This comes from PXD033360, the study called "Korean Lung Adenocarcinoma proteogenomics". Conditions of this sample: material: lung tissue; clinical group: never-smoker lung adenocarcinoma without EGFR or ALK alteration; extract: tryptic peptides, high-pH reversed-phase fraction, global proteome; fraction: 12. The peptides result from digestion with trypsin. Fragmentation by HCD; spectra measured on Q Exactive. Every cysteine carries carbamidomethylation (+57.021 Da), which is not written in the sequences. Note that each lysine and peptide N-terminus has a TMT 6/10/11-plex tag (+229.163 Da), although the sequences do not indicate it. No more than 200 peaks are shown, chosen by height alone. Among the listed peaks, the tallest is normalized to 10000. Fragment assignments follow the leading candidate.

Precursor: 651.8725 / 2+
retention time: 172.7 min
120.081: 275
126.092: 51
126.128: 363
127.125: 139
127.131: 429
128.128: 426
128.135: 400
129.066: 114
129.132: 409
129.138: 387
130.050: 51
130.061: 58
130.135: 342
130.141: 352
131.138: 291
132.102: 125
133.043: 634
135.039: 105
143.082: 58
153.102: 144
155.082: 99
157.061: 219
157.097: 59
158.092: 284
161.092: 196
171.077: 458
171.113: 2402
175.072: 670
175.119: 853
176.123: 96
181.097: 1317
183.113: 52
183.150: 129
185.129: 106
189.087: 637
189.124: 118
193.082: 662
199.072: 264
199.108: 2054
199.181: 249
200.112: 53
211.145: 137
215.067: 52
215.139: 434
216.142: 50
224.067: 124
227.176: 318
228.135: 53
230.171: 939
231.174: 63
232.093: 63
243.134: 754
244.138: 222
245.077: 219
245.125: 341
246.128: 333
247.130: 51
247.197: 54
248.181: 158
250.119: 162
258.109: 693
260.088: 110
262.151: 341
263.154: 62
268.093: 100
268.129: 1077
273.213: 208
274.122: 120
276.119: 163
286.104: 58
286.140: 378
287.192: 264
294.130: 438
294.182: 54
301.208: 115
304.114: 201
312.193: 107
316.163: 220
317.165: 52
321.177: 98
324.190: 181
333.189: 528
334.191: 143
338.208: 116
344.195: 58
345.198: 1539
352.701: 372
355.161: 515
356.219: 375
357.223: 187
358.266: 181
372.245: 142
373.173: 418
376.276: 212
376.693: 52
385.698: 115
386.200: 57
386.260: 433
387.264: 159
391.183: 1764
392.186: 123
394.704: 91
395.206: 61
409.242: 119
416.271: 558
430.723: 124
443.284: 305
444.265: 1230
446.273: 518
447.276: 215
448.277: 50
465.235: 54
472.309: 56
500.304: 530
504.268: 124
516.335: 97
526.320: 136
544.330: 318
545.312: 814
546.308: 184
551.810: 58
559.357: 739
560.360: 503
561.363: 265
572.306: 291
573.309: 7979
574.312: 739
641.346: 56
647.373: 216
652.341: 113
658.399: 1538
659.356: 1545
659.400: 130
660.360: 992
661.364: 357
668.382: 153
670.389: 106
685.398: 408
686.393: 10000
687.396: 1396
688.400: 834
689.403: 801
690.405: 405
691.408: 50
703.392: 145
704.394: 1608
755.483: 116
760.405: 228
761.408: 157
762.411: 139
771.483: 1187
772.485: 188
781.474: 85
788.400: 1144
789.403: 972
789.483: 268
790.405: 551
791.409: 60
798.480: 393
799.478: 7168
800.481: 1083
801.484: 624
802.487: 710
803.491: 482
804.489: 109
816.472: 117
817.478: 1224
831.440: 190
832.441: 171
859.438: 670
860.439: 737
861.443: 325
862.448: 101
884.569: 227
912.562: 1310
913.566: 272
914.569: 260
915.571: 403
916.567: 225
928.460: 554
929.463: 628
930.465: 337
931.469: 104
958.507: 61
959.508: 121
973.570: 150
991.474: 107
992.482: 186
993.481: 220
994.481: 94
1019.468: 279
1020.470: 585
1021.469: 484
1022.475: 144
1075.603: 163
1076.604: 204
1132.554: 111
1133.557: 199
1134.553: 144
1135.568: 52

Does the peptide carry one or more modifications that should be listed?
None to report.

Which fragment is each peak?
y2 +SS (193.082); y3 +T (294.130); y4 +P (391.183); y5 +L (504.268); b1 +D (345.198); b2 +V (444.265); b3 +E (573.309); b4 +L (686.393); b5 +L (799.478); b6 +L (912.562); y2-H2O (175.072); y3-H2O (276.119); y4-H2O (373.173); b4-H2O (668.382); b5-H2O (781.474); a2 (416.271); a3 (545.312); a4 (658.399); a5 (771.483); a6 (884.569); internal TS-CO (161.092); internal TS-H2O (171.077); internal PT-CO (171.113); internal PT-H2O (181.097); internal LP-CO (183.150); internal TS (189.087); internal PT (199.108); internal LL-CO (199.181); internal LP (211.145); internal EL-CO (215.139); internal LL (227.176); internal EL (243.134); internal PTS-H2O (268.129); internal PTS (286.140); internal LPT-H2O (294.182); internal LPT (312.193); internal ELL-H2O (338.208); internal ELL (356.219); tag ion (230.171); reporter (126.128); reporter (127.125); reporter (127.131); reporter (128.128); reporter (128.135); reporter (129.132); reporter (129.138); reporter (130.135); reporter (130.141); reporter (131.138); internal PT M+1 (200.112); internal EL-CO M+1 (216.142); tag ion M+1 (231.174); internal EL M+1 (244.138); internal ELL M+1 (357.223); y4 M+1 (392.186); b3 M+1 (574.312); a4 M+1 (659.400); b4 M+1 (687.396); b4 M+2 (688.400); a5 M+1 (772.485); b5 M+1 (800.481); b5 M+2 (801.484); b6 M+1 (913.566); b6 M+2 (914.569)

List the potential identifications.
DVELLLPTSS
Conf.: 0.99
Lower-ranked matches: none

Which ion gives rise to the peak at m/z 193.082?
You are looking at y2 at m/z 193.082, which corresponds to the last 2 residues (SS), charge 1+.

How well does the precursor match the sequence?
A theoretical m/z of 651.8713 puts the error at +1.8 ppm.

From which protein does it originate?
CTTNBP2 N-terminal-like protein (CTTNBP2NL, Q9P2B4), residues 630 to 639.